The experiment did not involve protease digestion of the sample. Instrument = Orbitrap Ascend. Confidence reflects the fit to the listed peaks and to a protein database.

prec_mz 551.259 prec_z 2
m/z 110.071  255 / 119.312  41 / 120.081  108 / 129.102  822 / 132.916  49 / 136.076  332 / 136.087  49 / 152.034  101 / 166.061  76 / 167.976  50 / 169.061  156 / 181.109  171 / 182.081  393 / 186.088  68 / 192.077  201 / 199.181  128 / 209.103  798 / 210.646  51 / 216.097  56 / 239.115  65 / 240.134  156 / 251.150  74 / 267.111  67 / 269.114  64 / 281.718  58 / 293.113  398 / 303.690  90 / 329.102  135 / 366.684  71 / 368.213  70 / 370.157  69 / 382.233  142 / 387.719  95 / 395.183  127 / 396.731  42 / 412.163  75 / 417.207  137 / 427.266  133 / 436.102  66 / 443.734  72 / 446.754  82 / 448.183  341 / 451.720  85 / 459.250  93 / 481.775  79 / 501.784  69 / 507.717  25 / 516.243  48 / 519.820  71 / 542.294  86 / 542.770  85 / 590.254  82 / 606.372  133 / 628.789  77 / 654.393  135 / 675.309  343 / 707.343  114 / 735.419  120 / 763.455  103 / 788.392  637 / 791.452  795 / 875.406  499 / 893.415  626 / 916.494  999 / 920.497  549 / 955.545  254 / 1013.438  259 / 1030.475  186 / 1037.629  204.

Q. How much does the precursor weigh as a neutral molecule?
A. Result 1100.503 Da; calc: (m/z − 1.00728) × 2.

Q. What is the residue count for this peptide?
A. It has 9 residues.

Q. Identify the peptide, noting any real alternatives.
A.
#1 AHWVTHTSY, probability 0.99

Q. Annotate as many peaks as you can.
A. 182.081: y1 +Y | 269.114: y2 +S | 370.157: y3 +T | 707.343: y6 +VTH | 893.415: y7 +W | 1030.475: y8 +H | 209.103: b2 +AH | 395.183: b3 +W | 366.684: b6^2 +VTH | 417.207: b7^2 +T | 590.254: y5-H2O | 875.406: y7-H2O | 451.720: b8-H2O^2 | 181.109: a2 | 110.071: H immonium | 136.076: Y immonium
Probable second peptide in the scan: GQKINIHEY (2+, m/z 551.29): 186.088: b2 | 427.266: b4 | 448.183: y3 | 654.393: b6 | 675.309: y5 | 788.392: y6 | 791.452: b7 | 916.494: y7 | 920.497: b8